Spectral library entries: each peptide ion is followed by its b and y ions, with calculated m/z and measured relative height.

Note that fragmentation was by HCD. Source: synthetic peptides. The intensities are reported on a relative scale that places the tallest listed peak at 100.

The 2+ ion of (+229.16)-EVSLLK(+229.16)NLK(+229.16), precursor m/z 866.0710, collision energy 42
  [359.213,100] "b1"
  [376.276,52] "y1"
  [458.281,37] "b2"
  [480.834,3] "y4(2+)"
  [489.360,23] "y2"
  [537.376,4] "y5(2+)"
  [545.313,71] "b3"
  [564.873,7] "b6(2+)"
  [593.918,3] "y6(2+)"
  [603.403,31] "y3"
  [621.895,9] "b7(2+)"
  [637.434,4] "y7(2+)"
  [658.397,47] "b4"
  [686.968,5] "y8(2+)"
  [771.481,25] "b5"
  [960.661,15] "y4"
  [1073.745,9] "y5"
  [1128.739,11] "b6"
  [1186.829,4] "y6"
  [1242.782,12] "b7"
  [1273.861,6] "y7"
  [1355.866,4] "b8"
  [1372.929,3] "y8"

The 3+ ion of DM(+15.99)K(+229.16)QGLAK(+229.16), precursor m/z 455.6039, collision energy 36
  [263.070,9] "b2"
  [310.667,7] "b3(2+)"
  [376.276,50] "y1"
  [403.207,4] "b5(2+)"
  [447.313,100] "y2"
  [551.871,17] "y6(2+)"
  [560.397,21] "y3"
  [617.418,41] "y4"
  [620.328,12] "b3"
  [745.477,5] "y5"
  [805.408,5] "b5"

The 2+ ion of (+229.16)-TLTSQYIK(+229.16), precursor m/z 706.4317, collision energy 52
  [331.218,100] "b1"
  [376.276,37] "y1"
  [444.302,37] "b2"
  [489.360,10] "y2"
  [545.350,20] "b3"
  [632.382,12] "b4"
  [652.423,3] "y3"
  [760.440,6] "b5"

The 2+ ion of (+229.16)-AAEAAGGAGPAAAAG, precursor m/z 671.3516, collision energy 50
  [147.076,10] "y2"
  [218.114,2] "y3"
  [301.207,29] "b1"
  [372.244,26] "b2"
  [501.287,63] "b3"
  [572.324,84] "b4"
  [643.361,40] "b5"
  [700.383,33] "b6"
  [757.404,100] "b7"
  [828.441,39] "b8"
  [885.463,82] "b9"

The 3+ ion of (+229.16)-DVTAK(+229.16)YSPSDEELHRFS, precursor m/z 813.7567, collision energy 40
  [345.197,100] "b1"
  [409.219,12] "y3"
  [444.266,23] "b2"
  [487.308,26] "b5(2+)"
  [545.313,24] "b3"
  [546.278,11] "y4"
  [568.839,13] "b6(2+)"
  [612.355,22] "b7(2+)"
  [616.350,19] "b4"
  [659.362,21] "y5"
  [704.398,5] "b9(2+)"
  [761.911,33] "b10(2+)"
  [788.405,11] "y6"
  [826.433,12] "b11(2+)"
  [890.954,17] "b12(2+)"
  [917.448,30] "y7"
  [947.496,5] "b13(2+)"
  [947.978,7] "y14(2+)"
  [1216.559,12] "y10"
  [1303.591,8] "y11"

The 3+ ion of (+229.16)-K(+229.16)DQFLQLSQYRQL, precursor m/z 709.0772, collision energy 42
  [132.102,2] "y1"
  [260.160,3] "y2"
  [294.218,8] "b1(2+)"
  [351.731,100] "b2(2+)"
  [415.760,39] "b3(2+)"
  [416.262,15] "y3"
  [489.295,27] "b4(2+)"
  [545.837,16] "b5(2+)"
  [579.325,4] "y4"
  [587.428,5] "b1"
  [609.866,23] "b6(2+)"
  [666.408,4] "b7(2+)"
  [702.455,6] "b2"
  [707.383,3] "y5"
  [709.924,2] "b8(2+)"
  [773.953,1] "b9(2+)"
  [794.416,12] "y6"
  [830.514,4] "b3"
  [907.500,7] "y7"
  [933.536,1] "b11(2+)"
  [977.582,3] "b4"
  [1035.558,8] "y8"
  [1090.666,2] "b5"
  [1148.642,4] "y9"
  [1295.711,1] "y10"
  [1423.769,2] "y11"

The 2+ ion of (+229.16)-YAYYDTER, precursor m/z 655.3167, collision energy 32
  [175.119,80] "y1"
  [304.162,2] "y2"
  [393.234,25] "b1"
  [405.209,100] "y3"
  [464.271,22] "b2"
  [520.236,5] "y4"
  [627.334,32] "b3"
  [683.299,7] "y5"
  [790.397,17] "b4"
  [846.363,11] "y6"
  [905.424,96] "b5"
  [917.400,25] "y7"
  [1006.472,15] "b6"
  [1135.515,29] "b7"

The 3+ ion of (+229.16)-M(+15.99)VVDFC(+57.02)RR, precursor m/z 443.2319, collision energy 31
  [175.119,7] "y1"
  [246.129,1] "y3(2+)"
  [319.663,100] "y4(2+)"
  [476.274,5] "b2"
  [690.369,5] "b4"

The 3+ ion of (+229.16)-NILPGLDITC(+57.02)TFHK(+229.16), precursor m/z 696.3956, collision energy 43
  [257.171,28] "y2(2+)"
  [330.705,5] "y3(2+)"
  [344.213,35] "b1"
  [376.276,72] "y1"
  [381.229,2] "y4(2+)"
  [457.297,73] "b2"
  [461.244,4] "y5(2+)"
  [511.768,3] "y6(2+)"
  [513.335,56] "y2"
  [570.381,100] "b3"
  [660.403,23] "y3"
  [667.434,2] "b4"
  [724.456,21] "b5"
  [759.403,1] "y11(2+)"
  [761.451,14] "y4"
  [837.540,7] "b6"
  [921.481,13] "y5"
  [952.567,46] "b7"
  [1022.529,9] "y6"
  [1065.651,3] "b8"
  [1135.613,1] "y7"
  [1517.798,1] "y11"

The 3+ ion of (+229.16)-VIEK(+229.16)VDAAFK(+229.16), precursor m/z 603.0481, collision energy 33
  [376.276,11] "y1"
  [442.323,4] "b2"
  [464.815,8] "b4(2+)"
  [514.349,8] "b5(2+)"
  [523.344,8] "y2"
  [571.365,13] "b3"
  [571.863,100] "b6(2+)"
  [594.381,7] "y3"
  [607.381,8] "b7(2+)"
  [618.889,9] "y7(2+)"
  [642.900,8] "b8(2+)"
  [665.418,38] "y4"
  [683.411,7] "y8(2+)"
  [716.434,4] "b9(2+)"
  [780.445,6] "y5"
  [879.514,2] "y6"

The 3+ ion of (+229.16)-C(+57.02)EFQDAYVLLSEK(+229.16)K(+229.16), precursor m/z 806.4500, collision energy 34
  [367.270,59] "y2(2+)"
  [376.276,67] "y1"
  [390.201,34] "b1"
  [431.792,18] "y3(2+)"
  [475.308,62] "y4(2+)"
  [519.243,61] "b2"
  [531.850,58] "y5(2+)"
  [588.392,59] "y6(2+)"
  [637.926,34] "y7(2+)"
  [666.312,37] "b3"
  [719.458,18] "y8(2+)"
  [733.534,31] "y2"
  [754.976,92] "y9(2+)"
  [794.370,22] "b4"
  [812.490,24] "y10(2+)"
  [862.576,30] "y3"
  [876.519,17] "y11(2+)"
  [909.397,89] "b5"
  [949.608,100] "y4"
  [950.053,27] "y12(2+)"
  [980.435,83] "b6"
  [1014.575,13] "y13(2+)"
  [1062.692,54] "y5"
  [1143.498,48] "b7"
  [1175.776,37] "y6"
  [1242.566,26] "b8"
  [1274.845,15] "y7"
  [1355.650,10] "b9"
  [1437.908,5] "y8"
  [1468.734,7] "b10"

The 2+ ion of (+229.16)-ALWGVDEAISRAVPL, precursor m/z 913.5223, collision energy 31
  [229.155,53] "y2"
  [301.207,55] "b1"
  [328.223,2] "y3"
  [414.291,68] "b2"
  [555.361,3] "y5"
  [600.371,29] "b3"
  [642.393,7] "y6"
  [657.392,13] "b4"
  [714.396,21] "b11(2+)"
  [749.914,30] "b12(2+)"
  [755.477,5] "y7"
  [756.461,15] "b5"
  [799.449,100] "b13(2+)"
  [826.515,14] "y8"
  [847.975,5] "b14(2+)"
  [871.488,33] "b6"
  [955.557,35] "y9"
  [1000.530,10] "b7"
  [1070.584,10] "y10"
  [1071.567,15] "b8"
  [1169.652,4] "y11"
  [1184.651,6] "b9"
  [1226.674,22] "y12"
  [1271.683,2] "b10"
  [1412.753,19] "y13"
  [1525.837,9] "y14"
  [1597.890,8] "b13"

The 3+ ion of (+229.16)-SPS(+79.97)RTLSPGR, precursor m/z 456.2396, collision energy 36
  [165.100,9] "y3(2+)"
  [175.119,100] "y1"
  [232.140,7] "y2"
  [317.202,52] "b1"
  [329.193,68] "y3"
  [393.733,9] "y7(2+)"
  [414.255,5] "b2"
  [416.225,84] "y4"
  [529.309,42] "y5"
  [630.357,47] "y6"